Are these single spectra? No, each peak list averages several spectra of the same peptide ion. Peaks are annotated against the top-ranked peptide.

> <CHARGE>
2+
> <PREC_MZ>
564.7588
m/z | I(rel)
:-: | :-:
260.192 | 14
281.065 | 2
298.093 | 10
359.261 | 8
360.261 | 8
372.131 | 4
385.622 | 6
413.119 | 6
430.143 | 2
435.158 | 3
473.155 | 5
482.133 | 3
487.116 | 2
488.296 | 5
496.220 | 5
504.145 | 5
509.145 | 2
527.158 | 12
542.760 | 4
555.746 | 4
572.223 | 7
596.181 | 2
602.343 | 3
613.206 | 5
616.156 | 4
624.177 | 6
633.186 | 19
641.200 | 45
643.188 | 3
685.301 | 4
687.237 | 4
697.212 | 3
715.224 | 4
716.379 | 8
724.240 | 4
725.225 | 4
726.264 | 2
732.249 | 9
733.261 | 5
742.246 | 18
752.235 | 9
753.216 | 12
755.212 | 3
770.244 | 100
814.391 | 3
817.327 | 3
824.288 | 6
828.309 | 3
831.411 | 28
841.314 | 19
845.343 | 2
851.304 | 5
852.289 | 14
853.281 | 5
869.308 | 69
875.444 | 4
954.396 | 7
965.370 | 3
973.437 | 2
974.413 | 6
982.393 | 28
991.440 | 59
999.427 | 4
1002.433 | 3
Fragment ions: 260.19 [y2 +LK] | 359.26 [y3 +V] | 488.30 [y4 +E] | 602.34 [y5 +N] | 716.38 [y6 +N] | 831.41 [y7 +D] | 991.44 [y8 +C(+57.02)] | 496.22 [y8^2] | 298.09 [b2 +HC(+57.02)] | 413.12 [b3 +D] | 527.16 [b4 +N] | 641.20 [b5 +N] | 770.24 [b6 +E] | 385.62 [b6^2] | 869.31 [b7 +V] | 435.16 [b7^2] | 982.39 [b8 +L] | 814.39 [y7-NH3] | 973.44 [y8-H2O] | 974.41 [y8-NH3] | 509.15 [b4-H2O] | 624.18 [b5-NH3] | 752.24 [b6-H2O] | 753.22 [b6-NH3] | 851.30 [b7-H2O] | 852.29 [b7-NH3] | 965.37 [b8-NH3] | 613.21 [a5] | 742.25 [a6] | 841.31 [a7] | 954.40 [a8] | 555.75 [p-H2O^2] | 473.16 [int DNNE] | 504.15 [int C(+57.02)DNN] | 853.28 [b7-NH3+i]
Proposed sequence: HC(+57.02)DNNEVLK
Confidence: firm
PTMs: carbamidomethylation on C2; Molecular formula: C45H73N15O17S; Calculated mass: 1127.5030 Da; Intensity explained: 81%; Bond coverage: 8 of 8; Residues whose order the peaks leave open: none

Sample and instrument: The specimen is from Zea mays. Dissociation method: CID.